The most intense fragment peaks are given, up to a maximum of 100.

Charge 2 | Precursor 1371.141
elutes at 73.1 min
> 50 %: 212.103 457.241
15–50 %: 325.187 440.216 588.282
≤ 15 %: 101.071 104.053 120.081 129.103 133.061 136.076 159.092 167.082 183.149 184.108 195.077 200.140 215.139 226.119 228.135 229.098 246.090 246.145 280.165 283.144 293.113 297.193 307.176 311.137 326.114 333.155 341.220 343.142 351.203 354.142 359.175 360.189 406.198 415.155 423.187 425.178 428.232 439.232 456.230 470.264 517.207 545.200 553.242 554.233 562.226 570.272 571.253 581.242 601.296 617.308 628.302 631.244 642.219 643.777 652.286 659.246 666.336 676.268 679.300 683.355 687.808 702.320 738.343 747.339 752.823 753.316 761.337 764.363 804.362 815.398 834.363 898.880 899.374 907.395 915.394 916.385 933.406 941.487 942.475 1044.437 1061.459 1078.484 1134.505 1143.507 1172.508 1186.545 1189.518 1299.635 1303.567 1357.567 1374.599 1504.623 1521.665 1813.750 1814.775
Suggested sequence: ADNNFNKEQQNAFYEILNMPNLN
Confidence: 99%
Next best: none close
Modifications: none
Elemental formula: C119H177N33O40S
Monoisotopic mass: 2740.2551 Da
Backbone bonds with an ion: 18 of 22
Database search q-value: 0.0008
Protein's organism: Staphylococcus aureus
Observed mass: 2740.267 Da
Peptide ends: one end was not made by the enzyme
Residues whose order the peaks leave open: A1-N4, Y14-E15
Fragment ions:
imm(Q): 101.071
imm(M): 104.053
imm(F): 120.081
y1: 133.061
imm(Y): 136.076
int. PN-CO: 184.108
int. PN: 212.103
y2-H2O: 228.135
int. NM: 246.090
y2: 246.145
int. FY-CO: 283.144
int. YE: 293.113
int. FY: 311.137
int. PNL: 325.187
int. NAF: 333.155
int. ILN: 341.220
int. NMP: 343.142
int. LNM: 359.175
y3: 360.189
int. YEI: 406.198
b4: 415.155
y4-H2O: 439.232
y4-NH3: 440.216
int. LNMP: 456.230
y4: 457.241
int. EILN: 470.264
b5-NH3: 545.200
b5: 562.226
y5-NH3: 571.253
y5: 588.282
b11-NH3(2+): 643.777
b11(2+): 652.286
b6-NH3: 659.246
b6: 676.268
b12-NH3(2+): 679.300
b12(2+): 687.808
y6: 702.320
b13-NH3(2+): 752.823
b13(2+): 761.337
b7: 804.362
y7: 815.398
b14-NH3(2+): 834.363
b15-NH3(2+): 898.880
b15-NH3(2+)+i: 899.374
b15(2+): 907.395
b8-H2O: 915.394
b8-NH3: 916.385
b8: 933.406
b9-NH3: 1044.437
b9: 1061.459
b19-NH3(2+): 1134.505
b10-NH3: 1172.508
b10: 1189.518
b11: 1303.567
b12-NH3: 1357.567
b12: 1374.599
b13-NH3: 1504.623
b13: 1521.665
b15: 1813.750

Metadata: Species sampled: Homo sapiens. Peptides were produced with trypsin as the protease. Instrument and fragmentation method: Q Exactive, HCD.